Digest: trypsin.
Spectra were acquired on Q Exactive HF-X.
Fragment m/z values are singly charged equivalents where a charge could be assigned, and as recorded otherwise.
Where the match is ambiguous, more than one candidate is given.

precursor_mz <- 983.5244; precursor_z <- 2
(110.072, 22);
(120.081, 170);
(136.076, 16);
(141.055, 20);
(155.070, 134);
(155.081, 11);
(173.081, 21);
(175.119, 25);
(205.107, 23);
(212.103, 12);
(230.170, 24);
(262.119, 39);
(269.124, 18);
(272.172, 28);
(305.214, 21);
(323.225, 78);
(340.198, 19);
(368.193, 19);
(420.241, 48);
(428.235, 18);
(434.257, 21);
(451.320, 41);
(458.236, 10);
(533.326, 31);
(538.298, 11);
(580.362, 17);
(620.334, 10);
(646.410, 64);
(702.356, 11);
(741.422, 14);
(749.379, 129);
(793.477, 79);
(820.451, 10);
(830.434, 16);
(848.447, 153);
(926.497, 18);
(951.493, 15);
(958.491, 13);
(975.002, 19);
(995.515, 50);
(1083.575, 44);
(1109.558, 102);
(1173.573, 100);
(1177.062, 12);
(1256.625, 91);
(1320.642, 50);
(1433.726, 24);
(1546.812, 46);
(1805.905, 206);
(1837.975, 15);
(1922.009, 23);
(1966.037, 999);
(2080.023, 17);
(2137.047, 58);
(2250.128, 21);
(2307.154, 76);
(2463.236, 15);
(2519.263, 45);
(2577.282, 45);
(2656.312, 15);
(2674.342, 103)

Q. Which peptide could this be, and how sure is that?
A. [+304.2071]-DLLFPIC[+57.0215]TPFPGER [very high, 99%]

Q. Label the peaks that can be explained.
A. 120.081 (immonium F), 175.119 (y1), 305.214 (intact tag), 420.241 (b1), 458.236 (y4), 533.326 (b2), 646.410 (b3), 702.356 (y6), 793.477 (b4), 1173.573 (y10), 1320.642 (y11), 1433.726 (y12), 1546.812 (y13), 1966.037 (prec)

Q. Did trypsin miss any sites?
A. It has none.